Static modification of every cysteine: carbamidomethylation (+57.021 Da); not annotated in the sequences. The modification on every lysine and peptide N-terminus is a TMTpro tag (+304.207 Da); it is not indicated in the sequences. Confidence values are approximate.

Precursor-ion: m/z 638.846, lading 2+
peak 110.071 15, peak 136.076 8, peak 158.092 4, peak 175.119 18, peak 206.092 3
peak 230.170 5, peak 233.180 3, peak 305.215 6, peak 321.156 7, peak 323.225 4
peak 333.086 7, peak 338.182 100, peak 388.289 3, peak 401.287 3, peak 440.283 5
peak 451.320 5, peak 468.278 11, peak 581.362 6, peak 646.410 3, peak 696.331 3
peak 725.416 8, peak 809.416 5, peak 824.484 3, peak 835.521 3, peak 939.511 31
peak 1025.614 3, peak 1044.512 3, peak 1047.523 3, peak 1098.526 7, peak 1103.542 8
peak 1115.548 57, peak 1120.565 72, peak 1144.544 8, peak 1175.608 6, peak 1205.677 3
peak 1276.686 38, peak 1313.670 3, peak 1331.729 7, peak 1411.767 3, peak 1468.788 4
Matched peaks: 338.182 y2 | 1276.686 precursor | 939.511 b6 | 175.119 y1 | 468.278 b1 | 725.416 b4 | 136.076 imm Y | 321.156 y2-NH3 | 581.362 b2 | 305.215 whole tag | 440.283 a1 | 809.416 y7 | 158.092 y1-NH3 | 696.331 y6 | 824.484 b5
Best candidate: YLGSVDYR
Estimated probability: 0.99
Modified residues: only the fixed ones
Chemical formula: C52[13C]7H90N12[15N]2O17
Share of listed intensity explained: 52%
Order not fixed by the main ion series: G3-S4

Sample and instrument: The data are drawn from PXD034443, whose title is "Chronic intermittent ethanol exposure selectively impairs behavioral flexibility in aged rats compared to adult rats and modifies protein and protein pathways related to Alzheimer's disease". Sample source (organism): Rattus norvegicus. Conditions of this sample: material: hippocampus; time: young adult (8 weeks old at start); tmt mix: ethanol gavage and water gavage rats; fraction: 4. For digestion, trypsin was used. MS used: Q Exactive HF.